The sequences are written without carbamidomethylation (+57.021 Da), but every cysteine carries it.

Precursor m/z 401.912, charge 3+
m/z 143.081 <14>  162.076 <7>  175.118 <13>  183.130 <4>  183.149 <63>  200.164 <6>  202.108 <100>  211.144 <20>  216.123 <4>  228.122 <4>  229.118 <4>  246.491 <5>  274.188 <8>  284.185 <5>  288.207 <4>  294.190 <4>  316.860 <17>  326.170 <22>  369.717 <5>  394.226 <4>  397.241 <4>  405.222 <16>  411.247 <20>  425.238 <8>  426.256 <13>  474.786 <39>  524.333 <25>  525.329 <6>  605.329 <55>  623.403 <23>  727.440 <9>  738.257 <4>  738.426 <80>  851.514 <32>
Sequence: AAIPLDVLHVR
Estimated probability: 99%
Modified residues: none
Intensity explained: 63%
Taxon: Hypsibius exemplaris
Order not fixed by the main ion series: none
Fragment annotation:
738.43  y6+
183.15  internal IP-CO
474.79  y8++
851.51  y7+
524.33  y4+
623.40  y5+
326.17  internal PLD
411.25  y3+
211.14  internal IP
316.86  y8+++
143.08  b2+
426.26  y7++
175.12  y1+
425.24  internal PLDV
274.19  y2+
369.72  y6++
229.12  internal LD
394.23  y3-NH3+

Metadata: Species listed for the study: Ramazzottius varieornatus and Hypsibius exemplaris. Two tardigrade species with different desiccation tolerance were compared by proteomics of their isolated storage cells, aiming to identify protein differences that could explain the tolerance disparity. Storage cells were isolated from starved adult animals of each species. Conditions of this sample: material: storage cells; treatment: starved 48 h. The protease here was trypsin. Acquired on Orbitrap Exploris 480 with HCD.